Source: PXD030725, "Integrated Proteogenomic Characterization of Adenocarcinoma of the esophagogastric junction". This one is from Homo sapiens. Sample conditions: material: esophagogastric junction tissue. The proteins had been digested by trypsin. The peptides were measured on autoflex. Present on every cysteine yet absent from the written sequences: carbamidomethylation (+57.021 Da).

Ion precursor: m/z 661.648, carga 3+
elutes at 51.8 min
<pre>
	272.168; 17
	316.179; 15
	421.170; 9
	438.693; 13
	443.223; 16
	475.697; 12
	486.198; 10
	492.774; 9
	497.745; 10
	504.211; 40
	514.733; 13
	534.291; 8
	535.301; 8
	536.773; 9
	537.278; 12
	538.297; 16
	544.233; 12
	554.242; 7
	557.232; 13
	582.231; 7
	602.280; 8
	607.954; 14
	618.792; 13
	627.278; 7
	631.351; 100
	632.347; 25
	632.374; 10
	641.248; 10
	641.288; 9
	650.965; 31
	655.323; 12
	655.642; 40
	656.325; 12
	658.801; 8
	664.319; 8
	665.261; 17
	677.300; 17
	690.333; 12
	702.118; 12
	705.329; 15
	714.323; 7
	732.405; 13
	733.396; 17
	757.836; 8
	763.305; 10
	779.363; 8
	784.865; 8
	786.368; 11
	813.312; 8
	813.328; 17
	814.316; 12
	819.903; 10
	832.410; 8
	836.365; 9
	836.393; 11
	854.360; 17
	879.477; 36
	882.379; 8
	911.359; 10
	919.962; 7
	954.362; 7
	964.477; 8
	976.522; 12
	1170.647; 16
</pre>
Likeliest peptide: GSEAEAHMPPPFTPYVPR
Confidence in the match: high
Close rivals: none close
Chemical formula: C90H131N23O26S; Matched intensity: 37%; Bonds covered: 9 of 17; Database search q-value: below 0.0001; Protein's organism: Homo sapiens
Fragment assignments: 272.168 [y(2)], 534.291 [y(4)], 631.351 [y(5)], 316.179 [y(5)++], 732.405 [y(6)], 879.477 [y(7)], 976.522 [y(8)], 1170.647 [y(10)], 819.903 [y(14)++], 919.962 [y(16)++], 813.312 [b(8)], 504.211 [b(10)++], 655.642 [precursor-H2O+++], 443.223 [int(PPFT)]